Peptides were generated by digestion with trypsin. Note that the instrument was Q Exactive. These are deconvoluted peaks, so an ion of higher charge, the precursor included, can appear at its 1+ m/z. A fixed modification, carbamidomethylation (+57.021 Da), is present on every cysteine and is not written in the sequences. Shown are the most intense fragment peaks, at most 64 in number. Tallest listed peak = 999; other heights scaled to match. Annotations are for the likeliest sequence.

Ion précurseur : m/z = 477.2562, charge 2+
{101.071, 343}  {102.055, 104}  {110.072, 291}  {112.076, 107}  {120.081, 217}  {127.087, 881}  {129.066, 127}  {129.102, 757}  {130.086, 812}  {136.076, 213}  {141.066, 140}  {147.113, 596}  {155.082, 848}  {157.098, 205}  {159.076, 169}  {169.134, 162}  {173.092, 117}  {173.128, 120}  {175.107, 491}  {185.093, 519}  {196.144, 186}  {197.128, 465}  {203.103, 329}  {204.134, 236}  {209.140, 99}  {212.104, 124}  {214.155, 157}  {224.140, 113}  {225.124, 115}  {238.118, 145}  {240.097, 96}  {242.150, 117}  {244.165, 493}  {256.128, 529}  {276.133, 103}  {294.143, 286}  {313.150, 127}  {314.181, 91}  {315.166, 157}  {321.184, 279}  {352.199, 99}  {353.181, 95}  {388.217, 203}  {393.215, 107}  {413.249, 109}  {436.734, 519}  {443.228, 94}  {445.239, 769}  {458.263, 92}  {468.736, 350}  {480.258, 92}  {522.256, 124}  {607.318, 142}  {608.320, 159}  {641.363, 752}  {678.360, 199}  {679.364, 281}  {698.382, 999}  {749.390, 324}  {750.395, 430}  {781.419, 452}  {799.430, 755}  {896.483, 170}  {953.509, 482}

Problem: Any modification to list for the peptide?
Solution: No modifications to list.

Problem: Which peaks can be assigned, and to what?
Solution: 127.087 (a2), 129.102 (y1-H2O), 130.086 (y1-NH3), 141.066 (int(TG-H2O)), 147.113 (y1), 155.082 (b2), 157.098 (int(VG)), 159.076 (int(TG)), 169.134 (int(PV-CO)), 185.093 (int(PS)), 197.128 (int(PV)), 204.134 (y2), 238.118 (b3-H2O), 256.128 (b3), 313.150 (b4), 321.184 (y7^2+), 353.181 (int(PTGP)), 388.217 (y4), 445.239 (y5), 641.363 (y7), 698.382 (y8), 781.419 (y9-H2O), 799.430 (y9), 896.483 (y10), 953.509 (precursor)

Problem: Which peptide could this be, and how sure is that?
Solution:
1. GPTGPVGPSGK | 0.99